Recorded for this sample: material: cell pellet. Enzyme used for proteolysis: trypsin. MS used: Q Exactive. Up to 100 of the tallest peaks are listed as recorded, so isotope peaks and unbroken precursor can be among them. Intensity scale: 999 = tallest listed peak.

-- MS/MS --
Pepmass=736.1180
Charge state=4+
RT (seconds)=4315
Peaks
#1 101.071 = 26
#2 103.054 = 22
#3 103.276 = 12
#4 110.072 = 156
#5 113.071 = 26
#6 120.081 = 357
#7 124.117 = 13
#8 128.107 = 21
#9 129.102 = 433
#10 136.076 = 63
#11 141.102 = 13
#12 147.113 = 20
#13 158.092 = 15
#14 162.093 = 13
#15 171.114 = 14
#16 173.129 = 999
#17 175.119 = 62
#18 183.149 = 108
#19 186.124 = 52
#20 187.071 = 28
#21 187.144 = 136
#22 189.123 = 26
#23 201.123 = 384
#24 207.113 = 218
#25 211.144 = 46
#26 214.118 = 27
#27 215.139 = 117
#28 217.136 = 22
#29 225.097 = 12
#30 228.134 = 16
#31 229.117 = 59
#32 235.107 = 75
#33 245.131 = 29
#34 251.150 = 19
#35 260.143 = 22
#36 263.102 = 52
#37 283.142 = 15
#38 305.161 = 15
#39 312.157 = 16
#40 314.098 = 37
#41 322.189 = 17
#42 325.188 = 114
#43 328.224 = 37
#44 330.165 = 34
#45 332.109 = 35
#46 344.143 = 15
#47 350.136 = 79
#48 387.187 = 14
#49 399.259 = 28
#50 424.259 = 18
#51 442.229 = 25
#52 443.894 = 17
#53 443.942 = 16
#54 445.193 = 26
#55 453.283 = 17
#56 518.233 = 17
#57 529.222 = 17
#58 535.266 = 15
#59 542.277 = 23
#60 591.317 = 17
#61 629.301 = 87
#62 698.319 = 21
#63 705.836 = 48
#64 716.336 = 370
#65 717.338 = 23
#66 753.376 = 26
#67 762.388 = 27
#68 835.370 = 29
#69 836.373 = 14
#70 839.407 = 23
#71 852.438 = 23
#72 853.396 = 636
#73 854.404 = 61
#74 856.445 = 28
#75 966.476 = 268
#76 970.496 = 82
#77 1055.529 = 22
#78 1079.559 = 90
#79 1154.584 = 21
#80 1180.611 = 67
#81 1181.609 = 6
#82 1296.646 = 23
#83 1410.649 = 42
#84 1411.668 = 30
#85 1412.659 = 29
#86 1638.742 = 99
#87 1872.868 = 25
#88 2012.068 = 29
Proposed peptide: SLEGMKPINVSFDIDDTLLHSSGYFR
Certainty: very strong, 99%
Also possible: none in contention
Molecular formula: C131H201N33O42S
Theoretical neutral mass: 2940.4328 Da
Matched intensity: 83%
Precursor neutral mass: 2940.443 Da
Annotated peaks:
110.072  imm(H)
120.081  imm(F)
136.076  imm(Y)
158.092  y1-NH3
173.129  a2
175.119  y1
183.149  internal PI-CO
186.124  internal NV-CO
187.071  internal EG
187.144  internal TL-CO
201.123  b2
207.113  internal SF-CO
211.144  internal PI
214.118  internal NV
215.139  internal TL
225.097  internal HS
228.134  internal IN
229.117  internal DI
235.107  internal SF
251.150  internal LH
260.143  internal MK
263.102  internal FD
305.161  y2-NH3
312.157  b3-H2O
314.098  internal DDT-H2O
322.189  y2
325.188  internal PIN
328.224  internal TLL
330.165  b3
332.109  internal DDT
344.143  internal DID
350.136  internal SFD
387.187  b4
445.193  internal IDDT
453.283  internal KPIN
518.233  b5
542.277  y4
629.301  y5
698.319  y6-H2O
705.836  y12(2+)
716.336  y6
717.338  y6 13C
753.376  y13-H2O(2+)
762.388  y13(2+)
835.370  y7-H2O
836.373  y7-H2O 13C
852.438  y22(3+)
853.396  y7
854.404  y7 13C
856.445  b8
966.476  y8
970.496  b9
1079.559  y9
1180.611  y10
1181.609  y10 13C
1410.649  y12
1872.868  y16